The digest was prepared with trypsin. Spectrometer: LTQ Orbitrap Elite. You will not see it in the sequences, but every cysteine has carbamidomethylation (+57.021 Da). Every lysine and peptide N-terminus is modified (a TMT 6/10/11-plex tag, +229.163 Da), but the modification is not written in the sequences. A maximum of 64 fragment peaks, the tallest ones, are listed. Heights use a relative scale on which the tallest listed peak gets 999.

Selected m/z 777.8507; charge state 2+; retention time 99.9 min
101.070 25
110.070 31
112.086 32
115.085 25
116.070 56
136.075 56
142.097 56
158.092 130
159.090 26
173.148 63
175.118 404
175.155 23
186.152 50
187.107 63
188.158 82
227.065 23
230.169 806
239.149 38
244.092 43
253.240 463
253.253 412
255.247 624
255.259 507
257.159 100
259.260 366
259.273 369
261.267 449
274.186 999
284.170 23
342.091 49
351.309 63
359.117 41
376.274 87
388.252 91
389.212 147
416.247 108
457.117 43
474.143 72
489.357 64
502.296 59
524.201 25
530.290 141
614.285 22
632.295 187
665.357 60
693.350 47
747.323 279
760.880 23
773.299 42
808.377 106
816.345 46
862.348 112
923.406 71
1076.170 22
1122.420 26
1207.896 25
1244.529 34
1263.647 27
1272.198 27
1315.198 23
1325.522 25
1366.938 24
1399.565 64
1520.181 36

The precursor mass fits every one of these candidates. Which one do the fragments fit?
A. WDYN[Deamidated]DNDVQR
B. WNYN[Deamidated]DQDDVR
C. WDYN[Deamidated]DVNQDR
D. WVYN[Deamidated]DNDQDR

(B)
b and y ions matched in the spectrum: 2 for A, 11 for B, 2 for C and 2 for D.

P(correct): 0.99
Peaks accounted for:
- y1+, 175.118
- y2+, 274.186
- y3+, 389.212
- y5+, 632.295
- y6+, 747.323
- y7+, 862.348
- b1+, 416.247
- b2+, 530.290
- b3+, 693.350
- b4+, 808.377
- b5+, 923.406
- y1-NH3+, 158.092
- y2-NH3+, 257.159
- y5-H2O+, 614.285
- y9-NH3+, 1122.420
- a1+, 388.252
- a2+, 502.296
- a3+, 665.357
- internal N[Deamidated]DQ, 359.117
- internal N[Deamidated]DQD, 474.143
- Imm-Q, 101.070
- Imm-R-NH3, 112.086
- Imm-Y, 136.075
- Imm-W, 159.090
- tag ion, 230.169